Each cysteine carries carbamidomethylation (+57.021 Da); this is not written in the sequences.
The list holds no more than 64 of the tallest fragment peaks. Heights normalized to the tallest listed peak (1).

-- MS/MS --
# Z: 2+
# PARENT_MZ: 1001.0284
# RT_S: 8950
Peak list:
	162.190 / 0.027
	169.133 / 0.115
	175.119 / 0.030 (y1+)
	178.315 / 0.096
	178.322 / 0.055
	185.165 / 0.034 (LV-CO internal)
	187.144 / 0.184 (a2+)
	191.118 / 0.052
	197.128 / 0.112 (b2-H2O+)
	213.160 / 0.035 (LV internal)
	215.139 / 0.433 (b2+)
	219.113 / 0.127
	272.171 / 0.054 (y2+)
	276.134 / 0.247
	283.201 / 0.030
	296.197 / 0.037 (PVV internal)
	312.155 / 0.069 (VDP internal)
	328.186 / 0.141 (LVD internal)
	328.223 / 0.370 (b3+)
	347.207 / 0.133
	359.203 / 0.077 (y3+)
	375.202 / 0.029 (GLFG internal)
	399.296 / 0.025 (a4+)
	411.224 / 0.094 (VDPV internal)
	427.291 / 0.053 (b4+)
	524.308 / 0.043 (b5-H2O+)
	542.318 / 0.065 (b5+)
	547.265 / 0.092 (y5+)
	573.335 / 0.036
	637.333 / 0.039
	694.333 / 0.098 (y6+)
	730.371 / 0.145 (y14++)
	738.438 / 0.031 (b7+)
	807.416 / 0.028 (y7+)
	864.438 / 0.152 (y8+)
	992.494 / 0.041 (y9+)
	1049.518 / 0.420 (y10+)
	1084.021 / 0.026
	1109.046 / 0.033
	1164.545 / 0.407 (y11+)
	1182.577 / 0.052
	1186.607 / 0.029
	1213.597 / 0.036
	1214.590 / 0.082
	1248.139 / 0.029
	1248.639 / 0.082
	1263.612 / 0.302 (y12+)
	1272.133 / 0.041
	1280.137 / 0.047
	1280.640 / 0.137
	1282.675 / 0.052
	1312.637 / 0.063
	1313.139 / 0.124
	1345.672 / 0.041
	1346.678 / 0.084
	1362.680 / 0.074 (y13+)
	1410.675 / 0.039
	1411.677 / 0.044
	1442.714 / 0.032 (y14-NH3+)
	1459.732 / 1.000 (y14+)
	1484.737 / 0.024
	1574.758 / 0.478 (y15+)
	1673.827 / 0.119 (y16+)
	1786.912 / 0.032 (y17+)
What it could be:
1. TLLVDPVVDGQGLFGMSPR, firm
Mods: none | Elemental formula: C89H145N23O27S | Monoisotopic mass: 2000.0401 Da | Bonds covered: 16 of 18 | Precursor neutral mass: 2000.042 Da | Order taken from the database: T1-L2, G15-M16

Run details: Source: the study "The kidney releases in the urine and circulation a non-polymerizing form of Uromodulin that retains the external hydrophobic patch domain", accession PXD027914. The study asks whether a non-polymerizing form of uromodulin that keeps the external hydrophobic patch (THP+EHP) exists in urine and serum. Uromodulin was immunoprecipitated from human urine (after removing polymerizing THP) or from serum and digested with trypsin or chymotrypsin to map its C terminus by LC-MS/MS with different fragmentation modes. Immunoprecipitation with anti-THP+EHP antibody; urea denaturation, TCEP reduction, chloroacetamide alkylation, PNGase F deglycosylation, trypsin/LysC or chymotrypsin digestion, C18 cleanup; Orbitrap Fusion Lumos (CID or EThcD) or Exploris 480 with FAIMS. Sample details: organism: Homo sapiens; method: Orbitrap Fusion Lumos, trypsin digest, EThcD. Digestion of the proteins employed trypsin. The experiment used HCD for fragmentation.